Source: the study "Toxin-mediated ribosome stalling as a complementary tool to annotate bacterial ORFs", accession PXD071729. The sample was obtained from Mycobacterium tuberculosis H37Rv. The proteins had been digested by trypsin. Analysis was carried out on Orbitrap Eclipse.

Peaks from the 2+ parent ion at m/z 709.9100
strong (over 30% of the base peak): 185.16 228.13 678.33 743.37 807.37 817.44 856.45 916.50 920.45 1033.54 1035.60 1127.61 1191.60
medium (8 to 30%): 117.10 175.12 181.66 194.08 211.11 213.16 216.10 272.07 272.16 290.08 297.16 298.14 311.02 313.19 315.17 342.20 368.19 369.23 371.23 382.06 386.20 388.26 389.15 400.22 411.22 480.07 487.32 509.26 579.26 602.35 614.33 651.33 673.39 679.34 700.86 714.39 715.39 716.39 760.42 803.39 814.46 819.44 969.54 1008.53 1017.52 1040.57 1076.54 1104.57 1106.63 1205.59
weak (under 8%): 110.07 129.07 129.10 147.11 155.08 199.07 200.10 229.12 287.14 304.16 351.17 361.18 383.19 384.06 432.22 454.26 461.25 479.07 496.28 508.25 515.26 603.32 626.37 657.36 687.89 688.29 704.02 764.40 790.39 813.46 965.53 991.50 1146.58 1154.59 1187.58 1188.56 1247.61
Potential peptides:
1. IAQAPNVVSVAPPR [0.90]
Elemental formula: C63H107N19O18; Monoisotopic mass: 1417.8041 Da; Mass error: +0.9 ppm; Share of listed intensity explained: 7%; From protein: Heme uptake protein MmpL11 (mmpL11, P9WJT9); Species: Mycobacterium tuberculosis; Neutral mass: 1417.805 Da; Order not fixed by the main ion series: I1-Q3, P5-V8, S9-A11
Marked peaks: y10 1035.60, y1 175.12, b3 313.19, y11 1106.63, y3 369.23, y6 626.37
Apparently also in the isolation window: VQSALLEVM[Oxidation]QER (2+), giving b2 228.13, y2 304.16, b3 315.17, b4 386.20, y3 432.22, y4 579.26, y5 678.33, y6 807.37, y7 920.45, y8 1033.54, y9 1104.57, y10 1191.60